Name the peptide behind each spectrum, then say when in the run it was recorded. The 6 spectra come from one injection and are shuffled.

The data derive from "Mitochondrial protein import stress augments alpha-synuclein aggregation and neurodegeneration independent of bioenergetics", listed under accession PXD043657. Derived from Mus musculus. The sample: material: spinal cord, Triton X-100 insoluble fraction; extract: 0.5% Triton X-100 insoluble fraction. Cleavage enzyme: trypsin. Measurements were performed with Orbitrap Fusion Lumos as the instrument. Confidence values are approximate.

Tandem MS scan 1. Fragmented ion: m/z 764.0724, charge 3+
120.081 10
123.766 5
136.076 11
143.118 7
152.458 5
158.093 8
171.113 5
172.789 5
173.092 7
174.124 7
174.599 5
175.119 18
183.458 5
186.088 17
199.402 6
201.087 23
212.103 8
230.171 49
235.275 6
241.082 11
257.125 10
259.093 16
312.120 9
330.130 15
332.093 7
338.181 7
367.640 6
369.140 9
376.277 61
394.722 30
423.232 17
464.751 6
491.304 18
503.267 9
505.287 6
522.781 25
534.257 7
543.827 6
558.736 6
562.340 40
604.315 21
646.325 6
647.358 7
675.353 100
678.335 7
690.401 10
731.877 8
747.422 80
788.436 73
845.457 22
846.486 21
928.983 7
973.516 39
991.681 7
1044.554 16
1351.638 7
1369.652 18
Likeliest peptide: (tmt)-SGETALGQAEEAAVGQADK(tmt)
Chance of being right: 99%
Fragment annotation:
- internal LG-CO, 143.12
- internal GQ-CO, 158.09
- internal LG, 171.11
- internal TA, 173.09
- internal GQ, 186.09
- internal AE, 201.09
- intact tag, 230.17
- internal EE-H2O, 241.08
- internal GQA, 257.13
- internal EE, 259.09
- internal AEE-H2O, 312.12
- internal AEE, 330.13
- y1, 376.28
- y2, 491.30
- b3, 503.27
- y3, 562.34
- b4, 604.32
- a5, 647.36
- b5, 675.35
- y4, 690.40
- y5, 747.42
- b6, 788.44
- b7, 845.46
- y6, 846.49
- b8, 973.52
- b9, 1044.55
RT (min): 89.2

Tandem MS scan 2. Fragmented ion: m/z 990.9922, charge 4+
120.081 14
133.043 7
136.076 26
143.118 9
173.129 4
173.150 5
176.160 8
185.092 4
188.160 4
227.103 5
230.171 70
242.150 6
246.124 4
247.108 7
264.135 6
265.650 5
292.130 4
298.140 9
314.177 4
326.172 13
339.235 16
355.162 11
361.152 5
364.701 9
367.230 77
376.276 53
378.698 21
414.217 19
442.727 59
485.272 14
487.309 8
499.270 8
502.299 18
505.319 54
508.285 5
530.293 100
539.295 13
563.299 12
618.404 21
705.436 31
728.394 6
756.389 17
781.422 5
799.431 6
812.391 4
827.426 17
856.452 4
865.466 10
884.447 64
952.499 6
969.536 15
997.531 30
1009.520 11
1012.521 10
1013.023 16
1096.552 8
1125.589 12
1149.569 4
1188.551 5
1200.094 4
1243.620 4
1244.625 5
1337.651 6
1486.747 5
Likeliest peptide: (tmt)-HYPEAGIQYSSTTTGDGRPLDIEFSGSC(cam)SLEK(tmt)
Chance of being right: 99%
Fragment annotation:
- Imm-F, 120.08
- Imm-C(cam), 133.04
- Imm-Y, 136.08
- internal PE, 227.10
- intact tag, 230.17
- internal IQ, 242.15
- internal QY-CO, 264.14
- b2++, 265.65
- internal QY, 292.13
- internal PEA, 298.14
- b3++, 314.18
- internal PLD, 326.17
- a1, 339.24
- internal PEAG, 355.16
- internal C(cam)SL, 361.15
- b1, 367.23
- y1, 376.28
- b4++, 378.70
- b5++, 414.22
- b6++, 442.73
- y2-H2O, 487.31
- b7++, 499.27
- a2, 502.30
- y2, 505.32
- b2, 530.29
- b8++, 563.30
- y3, 618.40
- y4, 705.44
- a4, 728.39
- b4, 756.39
- a5, 799.43
- b5, 827.43
- a6, 856.45
- y5, 865.47
- b6, 884.45
- y6, 952.50
- a7, 969.54
- b7, 997.53
- y7, 1009.52
- y16++, 1012.52
- y16++ isotope, 1013.02
- y8, 1096.55
- b8, 1125.59
- y9, 1243.62
- y9 isotope, 1244.63
RT (min): 95.4

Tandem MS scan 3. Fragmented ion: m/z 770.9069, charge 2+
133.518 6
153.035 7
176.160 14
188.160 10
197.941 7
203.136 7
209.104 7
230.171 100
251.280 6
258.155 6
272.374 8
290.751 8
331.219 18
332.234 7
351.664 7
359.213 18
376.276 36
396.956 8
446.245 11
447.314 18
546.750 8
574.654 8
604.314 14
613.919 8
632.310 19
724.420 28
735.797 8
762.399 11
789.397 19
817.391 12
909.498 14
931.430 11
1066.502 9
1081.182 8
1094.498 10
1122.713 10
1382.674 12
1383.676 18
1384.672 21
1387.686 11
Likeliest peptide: (tmt)-ESGEGQGGYAK(tmt)
Chance of being right: 99%
Fragment annotation:
- intact tag, 230.17
- a1, 331.22
- b1, 359.21
- y1, 376.28
- b2, 446.25
- y2, 447.31
- a4, 604.31
- b4, 632.31
- y5, 724.42
- precursor-NH3++, 762.40
- a6, 789.40
- b6, 817.39
- y7, 909.50
- b8, 931.43
- a9, 1066.50
- b9, 1094.50
RT (min): 36.7

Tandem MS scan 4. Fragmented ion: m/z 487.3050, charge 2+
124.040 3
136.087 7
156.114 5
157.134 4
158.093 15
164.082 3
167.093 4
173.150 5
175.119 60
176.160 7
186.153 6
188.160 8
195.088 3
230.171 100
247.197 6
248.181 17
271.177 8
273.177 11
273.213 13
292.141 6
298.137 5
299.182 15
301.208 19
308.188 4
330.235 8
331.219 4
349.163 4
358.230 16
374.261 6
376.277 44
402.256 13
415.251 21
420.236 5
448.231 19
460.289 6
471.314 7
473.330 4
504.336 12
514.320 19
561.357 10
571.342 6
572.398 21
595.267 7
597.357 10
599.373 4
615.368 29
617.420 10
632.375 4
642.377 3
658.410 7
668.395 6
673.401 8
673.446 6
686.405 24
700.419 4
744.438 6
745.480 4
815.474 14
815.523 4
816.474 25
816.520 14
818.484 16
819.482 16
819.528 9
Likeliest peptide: (tmt)-ANVTAIR
Chance of being right: 99%
Fragment annotation:
- y1-NH3, 158.09
- y1, 175.12
- intact tag, 230.17
- y2-NH3, 271.18
- a1, 273.21
- b1, 301.21
- b2, 415.25
- y4, 460.29
- b3, 514.32
- b4-H2O, 597.36
- b4, 615.37
- a5, 658.41
- b5-H2O, 668.40
- y6, 673.40
- b5, 686.41
RT (min): 39.0

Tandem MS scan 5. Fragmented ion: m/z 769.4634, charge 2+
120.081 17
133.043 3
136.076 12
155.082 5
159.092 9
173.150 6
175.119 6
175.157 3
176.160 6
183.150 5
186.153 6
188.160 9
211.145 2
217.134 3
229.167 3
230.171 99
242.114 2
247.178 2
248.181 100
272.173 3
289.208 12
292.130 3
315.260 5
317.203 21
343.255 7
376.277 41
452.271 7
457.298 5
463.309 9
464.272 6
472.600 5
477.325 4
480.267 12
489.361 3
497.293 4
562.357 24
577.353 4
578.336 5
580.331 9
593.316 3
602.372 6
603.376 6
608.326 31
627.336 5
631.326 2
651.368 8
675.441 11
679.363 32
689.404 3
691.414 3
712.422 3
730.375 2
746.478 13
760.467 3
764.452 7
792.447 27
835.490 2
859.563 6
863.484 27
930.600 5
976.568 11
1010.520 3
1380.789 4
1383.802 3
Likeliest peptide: (tmt)-SYQALALWK(tmt)
Chance of being right: 99%
Fragment annotation:
- Imm-Y, 136.08
- Imm-W, 159.09
- intact tag, 230.17
- a1, 289.21
- internal YQ, 292.13
- b1, 317.20
- y1, 376.28
- a2, 452.27
- b2, 480.27
- y2, 562.36
- a3, 580.33
- b3, 608.33
- a4, 651.37
- y3, 675.44
- b4, 679.36
- y4, 746.48
- a5, 764.45
- b5, 792.45
- a6, 835.49
- y5, 859.56
- b6, 863.48
- y6, 930.60
- b7, 976.57
RT (min): 99.7

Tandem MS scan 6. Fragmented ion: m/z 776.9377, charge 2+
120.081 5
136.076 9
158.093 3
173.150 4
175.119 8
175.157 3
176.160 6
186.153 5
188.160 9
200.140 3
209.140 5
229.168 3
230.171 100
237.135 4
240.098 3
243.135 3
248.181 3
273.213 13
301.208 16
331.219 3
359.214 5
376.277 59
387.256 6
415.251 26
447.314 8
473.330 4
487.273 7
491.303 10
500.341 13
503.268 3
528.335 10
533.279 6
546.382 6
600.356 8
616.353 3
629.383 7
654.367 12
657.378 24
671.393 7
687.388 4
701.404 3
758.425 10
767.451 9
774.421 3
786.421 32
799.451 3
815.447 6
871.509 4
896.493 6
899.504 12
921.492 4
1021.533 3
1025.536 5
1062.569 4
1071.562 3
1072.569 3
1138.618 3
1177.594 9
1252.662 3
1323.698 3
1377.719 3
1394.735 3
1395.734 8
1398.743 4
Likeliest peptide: (tmt)-ANLEELYDK(tmt)
Chance of being right: 99%
Fragment annotation:
- Imm-Y, 136.08
- intact tag, 230.17
- internal LE, 243.14
- a1, 273.21
- b1, 301.21
- y1, 376.28
- a2, 387.26
- b2, 415.25
- y2, 491.30
- a3, 500.34
- b3, 528.34
- a4, 629.38
- y3, 654.37
- b4, 657.38
- a5, 758.43
- y4, 767.45
- b5, 786.42
- a6, 871.51
- y5, 896.49
- b6, 899.50
- y6, 1025.54
- b7, 1062.57
- y7, 1138.62
- b8, 1177.59
- y8, 1252.66
RT (min): 90.8